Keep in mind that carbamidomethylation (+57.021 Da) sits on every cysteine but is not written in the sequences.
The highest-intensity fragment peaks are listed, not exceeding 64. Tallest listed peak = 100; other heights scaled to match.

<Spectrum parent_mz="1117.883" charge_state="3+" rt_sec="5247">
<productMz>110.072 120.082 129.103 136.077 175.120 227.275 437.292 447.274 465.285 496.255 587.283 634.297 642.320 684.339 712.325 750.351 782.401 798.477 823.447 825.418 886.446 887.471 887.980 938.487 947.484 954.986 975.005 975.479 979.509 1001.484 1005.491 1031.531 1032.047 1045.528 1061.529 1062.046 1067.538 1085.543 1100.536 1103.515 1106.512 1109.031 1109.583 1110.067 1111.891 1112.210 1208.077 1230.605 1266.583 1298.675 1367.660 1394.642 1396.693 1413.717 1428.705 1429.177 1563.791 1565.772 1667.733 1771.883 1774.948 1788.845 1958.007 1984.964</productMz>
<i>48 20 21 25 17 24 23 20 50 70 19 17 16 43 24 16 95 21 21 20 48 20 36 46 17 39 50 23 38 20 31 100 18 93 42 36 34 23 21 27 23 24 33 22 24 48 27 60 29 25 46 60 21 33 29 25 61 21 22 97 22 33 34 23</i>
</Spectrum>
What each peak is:
mz,ion
175.12,y1 +R
496.26,y4 +GYT
712.33,y6 +TD
825.42,y7 +L
938.49,y8 +L
1067.54,y9 +E
1230.61,y10 +Y
1367.66,y11 +H
684.34,y11 2+
1563.79,y13 +PV
782.40,y13 2+
887.47,y15 2+ +PL
1958.01,y17 +PS
979.51,y17 2+
587.28,b5
750.35,b6 +Y
1103.52,b9 +PQQ
1266.58,b10 +Y
1394.64,b11 +Q
1788.85,b15
1984.96,b17 +PV
1061.53,b18 2+ +H
1428.71,b24 2+
1111.89,precursor-H2O 3+
1112.21,precursor-NH3 3+
447.27,internal LPVH
110.07,immonium H
136.08,immonium Y
887.98,y15 2+ 13C
Suggested sequence: AEETRYPQQYQPSPLPVHYELLTDGYTR
Match confidence: near certain
Next best: none
Modified residues: none | Chemical formula: C151H223N39O48 | Calculated monoisotopic mass: 3350.6208 Da | Observed mass: 3350.627 Da

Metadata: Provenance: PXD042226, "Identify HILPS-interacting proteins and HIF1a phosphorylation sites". Sample from Homo sapiens. Recorded for this sample: material: RNA pull-down eluate; treatment: bait: biotinylated sense HILPS RNA. Proteins were subjected to digestion with trypsin. Instrument: Q Exactive; fragmentation: HCD.